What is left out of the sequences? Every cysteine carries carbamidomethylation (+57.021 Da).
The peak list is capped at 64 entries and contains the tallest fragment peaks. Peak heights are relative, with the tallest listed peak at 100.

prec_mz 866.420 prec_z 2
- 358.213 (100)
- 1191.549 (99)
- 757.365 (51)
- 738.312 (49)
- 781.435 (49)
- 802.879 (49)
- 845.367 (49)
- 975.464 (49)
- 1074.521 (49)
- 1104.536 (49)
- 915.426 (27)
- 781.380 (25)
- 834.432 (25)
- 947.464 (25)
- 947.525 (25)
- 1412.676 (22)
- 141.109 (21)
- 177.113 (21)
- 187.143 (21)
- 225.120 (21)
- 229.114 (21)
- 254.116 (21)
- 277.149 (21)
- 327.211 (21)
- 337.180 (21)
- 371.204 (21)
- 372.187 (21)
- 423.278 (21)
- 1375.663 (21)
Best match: GILGEASETGEKSDPNK (90%)
Molecular formula: C71H118N20O30
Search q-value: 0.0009
Measured neutral mass: 1730.825 Da
Residues whose order the peaks leave open: G1-I2, L3-A6, T9-G10, E11-D14, P15-K17
Identified fragments: y3 358.213, y9 975.464, y10 1104.536, y11 1191.549, y15^2 781.380, b8 757.365, b10 915.426

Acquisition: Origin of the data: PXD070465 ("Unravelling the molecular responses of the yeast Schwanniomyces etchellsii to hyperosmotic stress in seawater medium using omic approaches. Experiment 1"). Sample conditions: organism: Schwanniomyces etchellsii; strain: CECT 11406; material: yeast cells. The protease used was trypsin. Tandem mass spectra were obtained on TripleTOF 6600+.